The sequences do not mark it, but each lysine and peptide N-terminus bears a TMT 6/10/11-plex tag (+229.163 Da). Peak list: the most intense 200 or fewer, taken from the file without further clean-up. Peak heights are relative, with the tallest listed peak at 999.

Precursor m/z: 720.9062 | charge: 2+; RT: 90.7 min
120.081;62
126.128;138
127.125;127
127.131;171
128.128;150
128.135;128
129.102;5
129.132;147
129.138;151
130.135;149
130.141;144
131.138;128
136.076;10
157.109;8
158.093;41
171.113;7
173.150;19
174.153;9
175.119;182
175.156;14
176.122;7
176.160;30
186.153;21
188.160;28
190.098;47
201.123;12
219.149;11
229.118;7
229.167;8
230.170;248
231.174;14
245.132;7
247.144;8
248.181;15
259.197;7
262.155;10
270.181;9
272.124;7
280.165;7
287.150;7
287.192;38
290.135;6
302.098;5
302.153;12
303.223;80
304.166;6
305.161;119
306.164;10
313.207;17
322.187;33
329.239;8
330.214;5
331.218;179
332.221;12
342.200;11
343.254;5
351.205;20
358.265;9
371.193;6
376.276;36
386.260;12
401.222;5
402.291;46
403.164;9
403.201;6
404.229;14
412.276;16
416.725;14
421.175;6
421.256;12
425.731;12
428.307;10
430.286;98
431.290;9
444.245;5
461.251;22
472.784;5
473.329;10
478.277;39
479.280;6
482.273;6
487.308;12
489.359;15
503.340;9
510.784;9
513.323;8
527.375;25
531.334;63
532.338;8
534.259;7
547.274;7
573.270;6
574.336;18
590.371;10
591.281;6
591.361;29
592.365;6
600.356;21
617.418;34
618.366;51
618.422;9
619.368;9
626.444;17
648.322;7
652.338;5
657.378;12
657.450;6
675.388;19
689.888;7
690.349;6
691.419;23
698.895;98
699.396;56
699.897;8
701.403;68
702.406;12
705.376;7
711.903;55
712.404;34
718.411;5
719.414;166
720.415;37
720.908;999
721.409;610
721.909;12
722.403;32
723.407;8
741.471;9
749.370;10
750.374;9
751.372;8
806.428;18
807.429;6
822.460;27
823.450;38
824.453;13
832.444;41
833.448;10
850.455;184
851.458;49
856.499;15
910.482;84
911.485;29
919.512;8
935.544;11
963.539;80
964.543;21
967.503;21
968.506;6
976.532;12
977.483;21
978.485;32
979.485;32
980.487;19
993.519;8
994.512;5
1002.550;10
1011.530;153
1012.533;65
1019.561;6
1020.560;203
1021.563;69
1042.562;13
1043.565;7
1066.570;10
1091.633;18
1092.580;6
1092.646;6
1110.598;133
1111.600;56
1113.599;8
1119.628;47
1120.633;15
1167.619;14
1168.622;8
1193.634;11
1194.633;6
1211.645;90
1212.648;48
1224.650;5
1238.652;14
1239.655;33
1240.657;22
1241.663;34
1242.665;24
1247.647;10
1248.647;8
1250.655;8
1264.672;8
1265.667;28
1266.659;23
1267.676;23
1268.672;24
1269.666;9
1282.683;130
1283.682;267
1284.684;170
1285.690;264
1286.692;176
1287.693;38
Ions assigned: 120.081 = immonium F, 126.128 = tag reporter, 127.125 = tag reporter, 127.131 = tag reporter, 128.128 = tag reporter, 128.135 = tag reporter, 129.132 = tag reporter, 129.138 = tag reporter, 130.135 = tag reporter, 130.141 = tag reporter, 131.138 = tag reporter, 157.109 = y1-H2O, 158.093 = y1-NH3, 171.113 = int. LG, 175.119 = y1, 176.122 = y1 iso1, 201.123 = int. VT, 219.149 = int. VF-CO, 230.170 = intact tag, 231.174 = intact tag iso1, 245.132 = int. ML, 247.144 = int. VF, 270.181 = int. LGV, 272.124 = int. TST-H2O, 290.135 = int. TST, 302.153 = int. MLG, 303.223 = a1, 304.166 = int. GVF, 305.161 = y2-NH3, 306.164 = y2-NH3 iso1, 322.187 = y2, 331.218 = b1, 332.221 = b1 iso1, 401.222 = int. MLGV, 402.291 = a2, 403.201 = int. TMLG, 404.229 = y3-NH3, 412.276 = b2-H2O, 421.175 = int. TSTM, 421.256 = y3, 430.286 = b2, 431.290 = b2 iso1, 461.251 = y4-NH3, 478.277 = y4, 479.280 = y4 iso1, 503.340 = a3, 513.323 = b3-H2O, 531.334 = b3, 532.338 = b3 iso1, 574.336 = y5-NH3, 590.371 = a4, 591.361 = y5, 592.365 = y5 iso1, 600.356 = b4-H2O, 618.366 = b4, 619.368 = b4 iso1, 701.403 = b5-H2O, 702.406 = b5-H2O iso1, 705.376 = y6-NH3, 711.903 = prec-H2O^2+, 712.404 = prec-H2O^2+ iso1, 720.908 = prec^2+, 721.409 = prec^2+ iso1, 721.909 = prec^2+ iso2, 806.428 = y7-NH3, 807.429 = y7-NH3 iso1, 822.460 = a6, 823.450 = y7, 824.453 = y7 iso1, 832.444 = b6-H2O, 833.448 = b6-H2O iso1, 850.455 = b6, 851.458 = b6 iso1, 910.482 = y8, 911.485 = y8 iso1, 935.544 = a7, 963.539 = b7, 964.543 = b7 iso1, 993.519 = y9-H2O, 1002.550 = b8-H2O, 1011.530 = y9, 1012.533 = y9 iso1, 1020.560 = b8, 1021.563 = b8 iso1, 1091.633 = a9, 1092.580 = y10-H2O, 1092.646 = a9 iso1, 1110.598 = y10, 1111.600 = y10 iso1, 1119.628 = b9, 1120.633 = b9 iso1
Leading candidate: TVTSTMLGVFR (almost certain, 99%)
Mods: only the fixed ones | Calculated monoisotopic mass: 1439.8009 Da

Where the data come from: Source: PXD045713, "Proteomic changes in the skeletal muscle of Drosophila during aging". Organism: Drosophila melanogaster. Sample details: run type: fraction series; strain: w1118; material: thorax (skeletal muscle), male; mixed conditions: age 1 week and 8 weeks; fraction: 12. Peptides were generated by digestion with trypsin. The measurements used Orbitrap Fusion as the mass spectrometer and HCD for fragmentation.